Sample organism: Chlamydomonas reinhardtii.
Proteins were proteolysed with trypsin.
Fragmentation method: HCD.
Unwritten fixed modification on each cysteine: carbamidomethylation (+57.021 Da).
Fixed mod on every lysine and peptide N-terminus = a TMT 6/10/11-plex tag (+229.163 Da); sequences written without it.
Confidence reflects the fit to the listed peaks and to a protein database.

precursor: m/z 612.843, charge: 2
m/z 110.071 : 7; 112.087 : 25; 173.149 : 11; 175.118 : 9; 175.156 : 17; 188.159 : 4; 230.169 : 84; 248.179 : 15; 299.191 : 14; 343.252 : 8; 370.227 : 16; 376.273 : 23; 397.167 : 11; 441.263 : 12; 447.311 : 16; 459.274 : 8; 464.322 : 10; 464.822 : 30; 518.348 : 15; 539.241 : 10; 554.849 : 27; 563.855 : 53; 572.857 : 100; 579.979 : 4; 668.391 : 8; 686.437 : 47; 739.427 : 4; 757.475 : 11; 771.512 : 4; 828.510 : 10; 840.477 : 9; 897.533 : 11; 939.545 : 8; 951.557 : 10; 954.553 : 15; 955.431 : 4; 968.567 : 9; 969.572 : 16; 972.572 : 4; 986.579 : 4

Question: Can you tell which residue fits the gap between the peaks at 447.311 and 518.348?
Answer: Delta = 71.037; match: alanine (A) (residue mass 71.037).

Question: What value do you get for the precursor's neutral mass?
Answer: Multiplying (m/z − 1.00728) by 2 gives a neutral mass of 1223.671 Da.

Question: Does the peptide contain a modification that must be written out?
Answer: Yes. To report: phosphorylation on S1.

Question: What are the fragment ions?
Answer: y1 at 376.273, y2 at 447.311, y3 at 518.348, y5 at 686.437, y6 at 757.475, y7 at 828.510, b1 at 397.167, b3 at 539.241, b2-H3PO4 at 370.227, b3-H3PO4 at 441.263, prec-H3PO4++ at 563.855, cleaved tag at 230.169

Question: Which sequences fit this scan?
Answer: S(ph)AAPAAAK (99%)

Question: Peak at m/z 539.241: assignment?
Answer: Assignment for m/z 539.241: b3, i.e. the first 3 residues (SAA), charge 1+.

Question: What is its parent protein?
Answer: Uncharacterized protein (CHLRE_12g502150v5, A0A2K3D375), residues 559 to 566 (other genes whose proteins hold it: 2).